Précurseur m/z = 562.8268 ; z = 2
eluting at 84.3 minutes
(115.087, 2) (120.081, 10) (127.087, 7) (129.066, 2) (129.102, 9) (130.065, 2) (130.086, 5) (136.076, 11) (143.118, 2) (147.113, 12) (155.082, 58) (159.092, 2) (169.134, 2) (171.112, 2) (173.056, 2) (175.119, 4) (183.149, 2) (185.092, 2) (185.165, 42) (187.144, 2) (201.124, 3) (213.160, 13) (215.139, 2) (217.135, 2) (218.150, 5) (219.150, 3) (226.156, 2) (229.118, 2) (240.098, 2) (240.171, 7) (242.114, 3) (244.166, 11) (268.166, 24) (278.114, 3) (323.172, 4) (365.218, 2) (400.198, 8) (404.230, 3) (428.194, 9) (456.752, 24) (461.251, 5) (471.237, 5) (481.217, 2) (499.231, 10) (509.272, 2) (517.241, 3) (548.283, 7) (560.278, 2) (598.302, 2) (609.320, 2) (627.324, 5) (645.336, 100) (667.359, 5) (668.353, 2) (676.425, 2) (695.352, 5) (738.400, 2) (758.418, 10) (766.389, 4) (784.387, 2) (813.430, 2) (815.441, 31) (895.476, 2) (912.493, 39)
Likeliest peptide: IVPGLPSGWAK (0.99)
Formula: C54H85N13O13
Error: +0.1 ppm
Cleavages seen: 9 of 10
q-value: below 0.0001
Protein match: Ubiquitin carboxyl-terminal hydrolase 8 (USP8, P40818)
Residues: 647-657
Species: Homo sapiens
Ions assigned: 645.336 = y6, 155.082 = internal PG, 185.165 = a2, 912.493 = y9, 815.441 = y8, 456.752 = y9++, 268.166 = internal PGL, 213.160 = b2, 147.113 = y1, 499.231 = internal PSGWA, 758.418 = y7, 129.102 = y1-H2O, 428.194 = internal PSGW, 548.283 = y5, 127.087 = internal PG-CO, 461.251 = y4, 130.086 = y1-NH3, 218.150 = y2, 627.324 = y6-H2O, 323.172 = y6++, 242.114 = internal PSG, 201.124 = y2-NH3, 404.230 = y3, 365.218 = internal PGLP, 185.092 = internal PS, 509.272 = internal PGLPSG, 171.112 = internal GL, 895.476 = y9-NH3, 159.092 = Imm-W, 143.118 = internal GL-CO

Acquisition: The sample was prepared from Homo sapiens. Lysates click-reacted with TAMRA-biotin azide, streptavidin agarose enrichment, on-bead reduction, alkylation and trypsin digestion; nanoLC (50 cm PepMap, 155-min ACN gradient) on Orbitrap Fusion Lumos; Sequest HT search in Proteome Discoverer 2.2. Recorded for this sample: strain: OSU-CLL; material: cells; treatment: alkyne-tagged analog 19; time: 2 h; extract: click-chemistry biotin azide streptavidin pull-down, tryptic digest. Peptides were produced with trypsin as the protease. MS/MS on Orbitrap Fusion Lumos, fragmentation by HCD.